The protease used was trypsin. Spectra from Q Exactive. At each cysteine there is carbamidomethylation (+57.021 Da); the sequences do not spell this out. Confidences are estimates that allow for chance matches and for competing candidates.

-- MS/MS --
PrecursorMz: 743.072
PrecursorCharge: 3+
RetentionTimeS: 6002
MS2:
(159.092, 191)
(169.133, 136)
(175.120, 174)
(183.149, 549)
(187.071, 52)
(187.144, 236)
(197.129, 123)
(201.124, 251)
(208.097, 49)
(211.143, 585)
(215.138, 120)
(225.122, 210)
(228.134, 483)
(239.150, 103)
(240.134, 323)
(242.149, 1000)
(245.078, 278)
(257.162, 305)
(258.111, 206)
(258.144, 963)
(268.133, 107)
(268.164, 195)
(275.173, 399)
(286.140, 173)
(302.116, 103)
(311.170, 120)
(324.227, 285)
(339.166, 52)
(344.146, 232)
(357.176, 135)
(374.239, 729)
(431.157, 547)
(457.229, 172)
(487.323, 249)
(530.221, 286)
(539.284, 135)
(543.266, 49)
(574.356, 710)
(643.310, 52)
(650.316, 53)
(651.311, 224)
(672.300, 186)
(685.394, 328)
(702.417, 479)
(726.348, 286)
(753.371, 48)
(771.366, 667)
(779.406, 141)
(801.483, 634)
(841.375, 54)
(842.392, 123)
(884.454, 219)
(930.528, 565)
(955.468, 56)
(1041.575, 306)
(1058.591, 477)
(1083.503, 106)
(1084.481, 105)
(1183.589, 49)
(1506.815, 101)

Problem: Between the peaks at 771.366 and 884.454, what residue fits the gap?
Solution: With a residue mass of 113.084, leucine or isoleucine (L/I) matches the gap of 113.088.

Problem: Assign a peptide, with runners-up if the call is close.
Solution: LQWDEVLATLQEVQSIVQK (prob. 0.99)

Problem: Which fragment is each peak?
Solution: 159.092 (imm. W); 187.144 (internal-TL-CO); 197.129 (internal-TL-H2O); 201.124 (internal-SI); 215.138 (internal-TL); 225.122 (b2-NH3); 228.134 (internal-VQ); 242.149 (b2); 245.078 (internal-DE); 257.162 (y2-H2O); 258.111 (internal-QE); 258.144 (y2-NH3); 275.173 (y2); 302.116 (internal-WD); 339.166 (internal-QEV-H2O); 344.146 (internal-DEV); 357.176 (internal-QEV); 374.239 (y3); 431.157 (internal-WDE); 457.229 (internal-DEVL); 487.323 (y4); 574.356 (y5); 672.300 (b5); 685.394 (y6-NH3); 702.417 (y6); 771.366 (b6); 801.483 (y7); 884.454 (b7); 930.528 (y8); 1058.591 (y9)

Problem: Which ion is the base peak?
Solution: The signal at m/z 242.149 is annotated b2: the first 2 residues (LQ), charge 1+.

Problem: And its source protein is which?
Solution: Dolichyl-diphosphooligosaccharide--protein glycosyltransferase subunit 1A (OST1A, Q9SFX3), residues 472 to 490; number of other genes with the same peptide: 2.